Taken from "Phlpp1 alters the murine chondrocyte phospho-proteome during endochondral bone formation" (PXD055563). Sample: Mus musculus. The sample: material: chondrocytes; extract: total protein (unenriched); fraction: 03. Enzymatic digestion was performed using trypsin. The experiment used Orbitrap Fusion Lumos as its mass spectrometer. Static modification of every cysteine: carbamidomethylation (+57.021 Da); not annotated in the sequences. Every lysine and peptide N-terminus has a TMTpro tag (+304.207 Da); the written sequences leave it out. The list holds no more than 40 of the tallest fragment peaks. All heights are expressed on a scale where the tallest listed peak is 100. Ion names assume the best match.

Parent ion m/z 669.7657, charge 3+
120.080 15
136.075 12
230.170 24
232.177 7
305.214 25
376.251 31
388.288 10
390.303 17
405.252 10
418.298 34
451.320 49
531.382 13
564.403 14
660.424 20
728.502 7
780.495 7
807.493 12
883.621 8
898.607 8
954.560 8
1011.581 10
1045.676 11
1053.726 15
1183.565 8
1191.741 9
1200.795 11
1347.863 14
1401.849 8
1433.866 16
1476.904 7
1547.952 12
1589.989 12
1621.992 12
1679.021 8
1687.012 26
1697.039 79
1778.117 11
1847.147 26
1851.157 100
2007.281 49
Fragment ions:
precursor+: 2007.281
y1+: 451.320
b1+: 418.298
intact tag: 305.214
b3+: 660.424
a1+: 390.303
F immonium: 120.080
y4+: 1053.726
y6+: 1347.863
b2+: 531.382
b4+: 807.493
y8+: 1589.989
y5+: 1200.795
b6+: 1011.581
y2+: 883.621
b5+: 954.560
y7+: 1476.904
Peptide candidates: {"ILEFFGLKK": 0.99}
Modified residues: only the fixed ones
Molecular formula: C79[13C]21H162N14[15N]6O21
Precursor mass error: +0.1 ppm
Bonds covered: 8 of 8
Observed mass: 2006.275 Da